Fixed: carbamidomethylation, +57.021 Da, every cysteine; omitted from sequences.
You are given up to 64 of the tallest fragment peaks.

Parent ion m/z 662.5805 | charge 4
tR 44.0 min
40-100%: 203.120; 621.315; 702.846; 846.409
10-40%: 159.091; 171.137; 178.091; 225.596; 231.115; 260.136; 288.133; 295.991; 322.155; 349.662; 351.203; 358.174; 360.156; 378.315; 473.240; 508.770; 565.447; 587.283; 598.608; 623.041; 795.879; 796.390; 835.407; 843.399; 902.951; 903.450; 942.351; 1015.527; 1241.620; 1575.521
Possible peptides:
#1 MVELNQQITWYPEHVKDGQFGK [0.99]
Mods: none
Chemical formula: C120H179N31O35S
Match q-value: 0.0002
Protein's organism: Mycolicibacterium smegmatis
Precursor neutral mass: 2646.293 Da
Order taken from the database: M1-V2, P12-E13, H14-Q19, F20-K22
Fragment matches: 351.203: y(3); 1015.527: y(9); 1241.620: y(11); 621.315: y(11)++; 702.846: y(12)++; 795.879: y(13)++; 846.409: y(14)++; 902.951: y(15)++; 231.115: b(2); 360.156: b(3); 473.240: b(4); 587.283: b(5); 843.399: b(7); 203.120: a(2); 260.136: int TW-CO; 288.133: int TW; 159.091: immonium W; 903.450: y(15)++ M+1

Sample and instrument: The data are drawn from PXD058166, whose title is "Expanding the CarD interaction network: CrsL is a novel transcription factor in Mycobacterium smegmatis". The origin of the sample is Mycolicibacterium smegmatis. Experimental condition: material: cells; genotype: CarD-FLAG; treatment: anhydrotetracycline induction; dose: 1 ng/mL anhydrotetracycline; time: stationary phase (24 h); medium: Middlebrook 7H9 with 0.2% glycerol and 0.05% Tween 80; extract: anti-FLAG immunoprecipitation eluate. Cleavage enzyme: trypsin. Fragmentation: HCD; instrument: Orbitrap Fusion Lumos.